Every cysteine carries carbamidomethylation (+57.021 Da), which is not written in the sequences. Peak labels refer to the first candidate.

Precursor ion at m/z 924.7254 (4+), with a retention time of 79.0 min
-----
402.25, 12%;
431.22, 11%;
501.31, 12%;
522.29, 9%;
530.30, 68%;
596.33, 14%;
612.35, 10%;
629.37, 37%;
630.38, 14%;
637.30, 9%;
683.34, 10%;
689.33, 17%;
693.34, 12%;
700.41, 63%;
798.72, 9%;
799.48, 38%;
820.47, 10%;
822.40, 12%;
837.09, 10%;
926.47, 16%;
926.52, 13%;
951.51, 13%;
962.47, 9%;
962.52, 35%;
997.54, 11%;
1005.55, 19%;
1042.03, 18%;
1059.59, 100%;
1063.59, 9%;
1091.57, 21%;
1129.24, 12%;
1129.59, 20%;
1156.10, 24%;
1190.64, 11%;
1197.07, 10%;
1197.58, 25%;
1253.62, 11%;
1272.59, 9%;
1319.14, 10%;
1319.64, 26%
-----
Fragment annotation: 402.25 [y4+], 501.31 [y5+], 629.37 [y6+], 700.41 [y7+], 799.48 [y8+], 962.52 [y9+], 1059.59 [y10+], 530.30 [y10++], 1190.64 [y11+], 1005.55 [y19++], 1156.10 [y22++], 1129.24 [y33+++], 1272.59 [b12+], 693.34 [b13++], 1197.07 [b23++], 1253.62 [b24++], 1319.14 [b25++], 612.35 [y6-NH3+], 1197.58 [b23++ isotope], 1319.64 [b25++ isotope]
Shortlist:
#1 YFNPVGAHESGLIGEDPVGKPNNLMPYVAQVAVGR | probable
Modified residues: none; Elemental formula: C166H255N45O49S; Theoretical neutral mass: 3694.8566 Da; Precursor error: +4.3 ppm; Intensity explained: 68%

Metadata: The sample was sourced from Adineta vaga. Recorded for this sample: material: whole animal soluble protein extract. Proteins were cut into peptides with trypsin. MS/MS acquired on timsTOF Pro.